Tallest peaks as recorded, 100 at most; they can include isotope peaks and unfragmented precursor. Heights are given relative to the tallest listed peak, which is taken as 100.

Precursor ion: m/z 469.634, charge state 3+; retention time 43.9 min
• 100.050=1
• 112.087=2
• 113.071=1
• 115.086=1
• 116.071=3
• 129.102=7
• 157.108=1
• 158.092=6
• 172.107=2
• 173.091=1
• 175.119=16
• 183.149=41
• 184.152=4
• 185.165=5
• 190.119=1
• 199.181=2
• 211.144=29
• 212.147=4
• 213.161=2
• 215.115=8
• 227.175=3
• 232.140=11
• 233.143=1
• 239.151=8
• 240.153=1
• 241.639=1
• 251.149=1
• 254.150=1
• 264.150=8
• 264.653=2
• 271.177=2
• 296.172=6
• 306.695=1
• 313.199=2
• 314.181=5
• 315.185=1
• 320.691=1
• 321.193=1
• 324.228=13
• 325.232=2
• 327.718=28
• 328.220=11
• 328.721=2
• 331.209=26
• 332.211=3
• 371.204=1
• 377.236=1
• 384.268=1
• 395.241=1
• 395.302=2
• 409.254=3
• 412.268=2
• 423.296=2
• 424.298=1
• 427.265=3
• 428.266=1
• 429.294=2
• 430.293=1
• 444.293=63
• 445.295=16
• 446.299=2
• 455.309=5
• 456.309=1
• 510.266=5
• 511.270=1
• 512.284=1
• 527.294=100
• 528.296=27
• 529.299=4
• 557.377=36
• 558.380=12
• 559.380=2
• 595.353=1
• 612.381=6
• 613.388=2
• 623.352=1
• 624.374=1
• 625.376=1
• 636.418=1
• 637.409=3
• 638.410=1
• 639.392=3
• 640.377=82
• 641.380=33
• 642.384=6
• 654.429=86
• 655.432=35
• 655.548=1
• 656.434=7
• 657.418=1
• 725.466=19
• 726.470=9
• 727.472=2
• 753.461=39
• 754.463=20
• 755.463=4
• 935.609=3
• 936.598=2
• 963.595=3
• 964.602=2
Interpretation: [Carbamidomethyl]-VRVDLLPLLVGR
Conf.: likely
Interpreted peaks: Imm-R-NH3 = 112.09; a1 = 129.10; y1-H2O = 157.11; y1-NH3 = 158.09; y1 = 175.12; int. LP-CO = 183.15; int. LP-CO isotope = 184.15; int. LV-CO = 185.17; int. LL-CO = 199.18; int. LP = 211.14; int. LP isotope = 212.15; int. LV = 213.16; y2-NH3 = 215.12; int. LL = 227.18; y2 = 232.14; y2 isotope = 233.14; b4^2+ = 264.15; b4^2+ isotope = 264.65; b2-NH3 = 296.17; b2 = 313.20; y3-NH3 = 314.18; y3-NH3 isotope = 315.19; b5^2+ = 320.69; b5^2+ isotope = 321.19; int. LLP = 324.23; int. LLP isotope = 325.23; y6^2+ = 327.72; y6^2+ isotope = 328.22; y6^2+ 2nd isotope = 328.72; y3 = 331.21; y3 isotope = 332.21; int. RVD = 371.20; b6^2+ = 377.24; a3 = 384.27; b3-NH3 = 395.24; b3 = 412.27; int. PLLV = 423.30; int. PLLV isotope = 424.30; y4-NH3 = 427.27; y4-NH3 isotope = 428.27; y4 = 444.29; y4 isotope = 445.30; y4 2nd isotope = 446.30; b4-NH3 = 510.27; b4-NH3 isotope = 511.27; b4 = 527.29; b4 isotope = 528.30; b4 2nd isotope = 529.30; y5 = 557.38; y5 isotope = 558.38; y5 2nd isotope = 559.38; a5 = 612.38; a5 isotope = 613.39; b5-NH3 = 623.35; y6-NH3 = 637.41; y6-NH3 isotope = 638.41; b5 = 640.38; b5 isotope = 641.38; b5 2nd isotope = 642.38; y6 = 654.43; y6 isotope = 655.43; y6 2nd isotope = 656.43; a6 = 725.47; a6 isotope = 726.47; a6 2nd isotope = 727.47; b6 = 753.46; b6 isotope = 754.46; b6 2nd isotope = 755.46; a8 = 935.61; b8 = 963.60; b8 isotope = 964.60

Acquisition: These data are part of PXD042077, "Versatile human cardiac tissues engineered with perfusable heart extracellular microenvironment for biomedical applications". Source organism: Sus scrofa domesticus. Porcine hearts decellularized and processed to ECM hydrogel; bottom-up proteomics digestion; LC-MS/MS on Q Exactive HF. Recorded for this sample: material: decellularized heart extracellular matrix hydrogel. The peptides result from digestion with trypsin. MS2 spectra: HCD, acquired on Q Exactive HF.